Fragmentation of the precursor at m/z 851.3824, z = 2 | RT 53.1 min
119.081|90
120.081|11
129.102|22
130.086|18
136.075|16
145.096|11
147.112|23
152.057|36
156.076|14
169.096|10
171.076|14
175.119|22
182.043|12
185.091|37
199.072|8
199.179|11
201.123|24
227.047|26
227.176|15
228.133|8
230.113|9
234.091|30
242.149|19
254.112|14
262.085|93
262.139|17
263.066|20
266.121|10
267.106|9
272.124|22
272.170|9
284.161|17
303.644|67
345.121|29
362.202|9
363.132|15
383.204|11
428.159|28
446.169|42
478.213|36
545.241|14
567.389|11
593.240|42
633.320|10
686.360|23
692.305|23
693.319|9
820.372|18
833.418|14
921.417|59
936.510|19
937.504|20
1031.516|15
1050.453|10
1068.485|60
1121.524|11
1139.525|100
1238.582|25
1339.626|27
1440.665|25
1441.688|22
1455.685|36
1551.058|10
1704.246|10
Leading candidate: TC[+57.0215]TTVAFTQVN[+0.9840]SEDK (confident, 99%)
Precursor error: -3.6 ppm
Bonds covered: 12 of 14
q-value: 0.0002
From protein: Large ribosomal subunit protein eL8 (RPL7A, P62424)
Organism: Homo sapiens
Order taken from the database: T1-C2, S12-E13
Labelled peaks: 120.081 -> F immonium; 129.102 -> y1-H2O; 130.086 -> y1-NH3; 147.112 -> y1; 201.123 -> int(TV); 228.133 -> int(QV); 230.113 -> int(TQ); 234.091 -> a2; 262.085 -> b2; 262.139 -> y2; 345.121 -> b3-H2O; 363.132 -> b3; 446.169 -> b4-H2O; 478.213 -> y4; 545.241 -> b5-H2O; 593.240 -> y5; 692.305 -> y6; 820.372 -> y7; 921.417 -> y8; 1050.453 -> y9-H2O; 1068.485 -> y9; 1121.524 -> y10-H2O; 1139.525 -> y10; 1238.582 -> y11; 1339.626 -> y12; 1440.665 -> y13

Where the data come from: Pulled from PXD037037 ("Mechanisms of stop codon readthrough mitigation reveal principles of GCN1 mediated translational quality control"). Organisms in this study: Caenorhabditis elegans and Homo sapiens. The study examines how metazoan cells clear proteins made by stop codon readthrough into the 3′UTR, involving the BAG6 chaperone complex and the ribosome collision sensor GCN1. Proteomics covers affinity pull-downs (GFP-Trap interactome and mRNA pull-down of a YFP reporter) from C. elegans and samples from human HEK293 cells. Protease: trypsin. Acquisition details: instrument Q Exactive HF, fragmentation HCD.